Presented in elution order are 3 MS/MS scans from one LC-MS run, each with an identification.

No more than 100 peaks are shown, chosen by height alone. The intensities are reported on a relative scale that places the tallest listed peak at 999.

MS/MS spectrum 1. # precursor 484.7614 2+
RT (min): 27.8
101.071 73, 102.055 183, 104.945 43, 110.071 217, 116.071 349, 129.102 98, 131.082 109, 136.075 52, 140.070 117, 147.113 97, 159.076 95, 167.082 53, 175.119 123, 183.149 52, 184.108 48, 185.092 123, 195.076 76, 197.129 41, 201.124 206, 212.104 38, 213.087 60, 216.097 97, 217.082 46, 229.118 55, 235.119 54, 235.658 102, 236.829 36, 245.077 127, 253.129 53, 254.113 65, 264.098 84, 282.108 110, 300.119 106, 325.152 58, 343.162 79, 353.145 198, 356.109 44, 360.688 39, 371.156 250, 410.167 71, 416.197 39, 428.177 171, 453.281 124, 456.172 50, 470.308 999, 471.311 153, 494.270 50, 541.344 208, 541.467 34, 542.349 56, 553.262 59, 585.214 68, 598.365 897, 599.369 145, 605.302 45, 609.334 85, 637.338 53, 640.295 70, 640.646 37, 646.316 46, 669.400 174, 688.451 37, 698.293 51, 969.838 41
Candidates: {"(pyro)-QTSAGAPVVR": "99%"}
Marked peaks: 101.071 is immonium Q; 131.082 is SA-CO internal; 159.076 is SA internal; 175.119 is y1; 185.092 is a2; 195.076 is b2-H2O; 197.129 is PV internal; 213.087 is b2; 216.097 is SAG internal; 282.108 is b3-H2O; 300.119 is b3; 343.162 is a4; 353.145 is b4-H2O; 371.156 is b4; 410.167 is b5-H2O; 428.177 is b5; 453.281 is y4-NH3; 470.308 is y4; 471.311 is y4 13C; 541.344 is y5; 542.349 is y5 13C; 598.365 is y6; 599.369 is y6 13C; 669.400 is y7

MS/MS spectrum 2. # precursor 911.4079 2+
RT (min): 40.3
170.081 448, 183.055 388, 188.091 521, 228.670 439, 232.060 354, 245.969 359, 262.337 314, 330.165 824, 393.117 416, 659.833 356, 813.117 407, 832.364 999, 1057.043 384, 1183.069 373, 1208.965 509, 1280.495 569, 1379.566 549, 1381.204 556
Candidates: {"TDLIVMSDDPNDETEK": "90%"}
Marked peaks: 330.165 is b3; 832.364 is y7; 1280.495 is y11; 1379.566 is y12

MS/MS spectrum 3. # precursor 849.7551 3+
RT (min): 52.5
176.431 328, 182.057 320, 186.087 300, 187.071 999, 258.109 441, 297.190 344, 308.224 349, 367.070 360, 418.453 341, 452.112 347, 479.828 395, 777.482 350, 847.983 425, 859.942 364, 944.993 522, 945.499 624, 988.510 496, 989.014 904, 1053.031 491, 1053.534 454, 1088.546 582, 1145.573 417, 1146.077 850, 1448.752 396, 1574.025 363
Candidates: {"DAAGGAESGLAAQHYQSFVEQLGIK": "90%"}
Marked peaks: 186.087 is AGG internal; 187.071 is b2; 258.109 is b3; 859.942 is y15^2; 944.993 is y17^2; 945.499 is y17^2 13C; 988.510 is y18^2; 989.014 is y18^2 13C; 1053.031 is y19^2; 1053.534 is y19^2 13C; 1088.546 is y20^2; 1145.573 is y22^2; 1146.077 is y22^2 13C; 1448.752 is y12

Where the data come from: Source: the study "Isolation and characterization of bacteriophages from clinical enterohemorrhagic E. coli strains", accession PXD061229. Eight temperate bacteriophages isolated from clinical enterohemorrhagic E. coli isolates were characterized by genome sequencing, electron microscopy and receptor identification. Proteomics of CsCl-purified phage particles confirmed which predicted phage proteins are present in the virions. Each run is one purified phage. Conditions of this sample: organism: Escherichia phage; strain: phi345; material: CsCl-purified phage particles; shiga toxin gene: stx2a present. Peptides were generated by digestion with trypsin. The measurements used Orbitrap Fusion Lumos as the mass spectrometer and HCD for fragmentation.